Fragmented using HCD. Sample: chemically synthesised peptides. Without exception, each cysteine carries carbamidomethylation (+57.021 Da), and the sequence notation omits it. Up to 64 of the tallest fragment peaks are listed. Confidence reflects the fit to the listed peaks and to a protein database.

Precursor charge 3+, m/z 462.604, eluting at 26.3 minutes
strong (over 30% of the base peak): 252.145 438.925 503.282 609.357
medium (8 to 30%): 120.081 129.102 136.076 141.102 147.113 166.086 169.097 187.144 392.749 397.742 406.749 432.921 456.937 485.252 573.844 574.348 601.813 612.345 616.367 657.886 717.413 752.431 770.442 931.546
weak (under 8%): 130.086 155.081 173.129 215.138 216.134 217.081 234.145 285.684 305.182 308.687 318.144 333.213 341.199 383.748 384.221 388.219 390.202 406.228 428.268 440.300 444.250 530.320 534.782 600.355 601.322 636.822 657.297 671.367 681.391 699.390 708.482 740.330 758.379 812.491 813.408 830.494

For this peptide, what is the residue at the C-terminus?
Lysine, i.e. K.

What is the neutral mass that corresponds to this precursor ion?
1384.790 Da; that is (m/z − 1.00728) times 3.

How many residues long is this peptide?
The peptide is 14 residues long.

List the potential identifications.
APASKTLTLPTSAK
Chance of being right: 0.98

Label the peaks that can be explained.
147.113 = y1 | 305.182 = y3 | 406.228 = y4 | 503.282 = y5 | 252.145 = y5²⁺ | 616.367 = y6 | 308.687 = y6²⁺ | 717.413 = y7 | 830.494 = y8 | 931.546 = y9 | 530.320 = y10²⁺ | 573.844 = y11²⁺ | 609.357 = y12²⁺ | 657.886 = y13²⁺ | 438.925 = y13³⁺ | 169.097 = b2 | 770.442 = b8 | 129.102 = y1-H2O | 130.086 = y1-NH3 | 388.219 = y4-H2O | 812.491 = y8-H2O | 406.749 = y8-H2O²⁺ | 600.355 = y12-H2O²⁺ | 752.431 = b8-H2O | 141.102 = a2 | 187.144 = int(TL-CO) | 215.138 = int(TL) | 216.134 = int(SK) | 384.221 = int(PASK) | 574.348 = y11²⁺ 13C